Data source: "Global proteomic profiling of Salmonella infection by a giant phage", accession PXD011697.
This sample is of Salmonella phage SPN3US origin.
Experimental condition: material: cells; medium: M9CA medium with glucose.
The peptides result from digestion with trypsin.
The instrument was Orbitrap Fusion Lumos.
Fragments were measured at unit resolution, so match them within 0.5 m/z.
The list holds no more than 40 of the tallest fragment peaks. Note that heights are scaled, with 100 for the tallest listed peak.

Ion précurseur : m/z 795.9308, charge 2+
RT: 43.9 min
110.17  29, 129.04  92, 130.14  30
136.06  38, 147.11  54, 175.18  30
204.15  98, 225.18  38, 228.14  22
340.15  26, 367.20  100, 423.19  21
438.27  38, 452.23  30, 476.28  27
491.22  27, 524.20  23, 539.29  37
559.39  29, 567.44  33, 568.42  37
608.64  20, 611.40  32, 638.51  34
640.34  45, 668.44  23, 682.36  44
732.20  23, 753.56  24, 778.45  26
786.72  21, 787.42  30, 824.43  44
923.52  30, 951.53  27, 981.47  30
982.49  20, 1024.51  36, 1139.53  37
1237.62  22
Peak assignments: y3 (367.20), y2 (204.15), y1-H2O (129.04), y1 (147.11), y6 (640.34), y8 (824.43), y13++ (682.36), y4 (438.27), imm(Y) (136.06), y11 (1139.53), y5 (539.29), y10 (1024.51), b5 (567.44), y9 (923.52), b4 (452.23), imm(H) (110.17), b9 (951.53), b9++ (476.28), y7 (753.56), y14++ (732.20), b6 (668.44), b2 (228.14), precursor-H2O++ (786.72)
Peptide candidates: {"KVSHDTVALTTAYGK": "99%"}
Mods: none
Molecular formula: C70H115N19O23
Calculated mass: 1589.8413 Da
Error: +3.6 ppm
Bonds covered: 13 of 14
Protein: Putative DNA-directed RNA polymerase beta subunit 5 (SPN3US_0241, G5DEY4)
Order taken from the database: S3-H4